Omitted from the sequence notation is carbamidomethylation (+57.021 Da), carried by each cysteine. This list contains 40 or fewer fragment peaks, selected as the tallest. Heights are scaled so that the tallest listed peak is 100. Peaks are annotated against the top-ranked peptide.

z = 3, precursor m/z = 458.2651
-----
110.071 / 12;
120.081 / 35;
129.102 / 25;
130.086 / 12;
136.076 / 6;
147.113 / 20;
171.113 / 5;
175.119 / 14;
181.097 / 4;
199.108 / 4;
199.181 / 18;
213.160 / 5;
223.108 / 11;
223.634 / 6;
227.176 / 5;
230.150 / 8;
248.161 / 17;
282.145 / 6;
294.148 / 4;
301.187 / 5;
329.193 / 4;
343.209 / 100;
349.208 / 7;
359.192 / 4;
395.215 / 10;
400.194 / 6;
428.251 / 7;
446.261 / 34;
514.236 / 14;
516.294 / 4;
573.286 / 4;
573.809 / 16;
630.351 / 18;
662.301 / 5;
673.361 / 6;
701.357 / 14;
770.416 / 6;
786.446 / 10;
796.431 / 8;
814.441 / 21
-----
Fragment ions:
y4	446.261
y1-H2O	129.102
b7	814.441
y1	147.113
y11²⁺	630.351
a2	199.181
y2	248.161
y10²⁺	573.809
y1-NH3	130.086
a7	786.446
y2-H2O	230.150
b7-H2O	796.431
y4-H2O	428.251
y3	349.208
y4²⁺	223.634
b2	227.176
y9²⁺	516.294
First choice: IIDRNTTIPTTK
Reliability: 99%
Not ruled out: n/a
Calculated mass: 1371.7722 Da | Mass error: +0.9 ppm | Protein's organism: Dehalobacter restrictus | Measured neutral mass: 1371.773 Da

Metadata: Source organism: Dehalobacter restrictus. Protein digestion was performed with trypsin. Instrument: Orbitrap Exploris 480; fragmentation: HCD.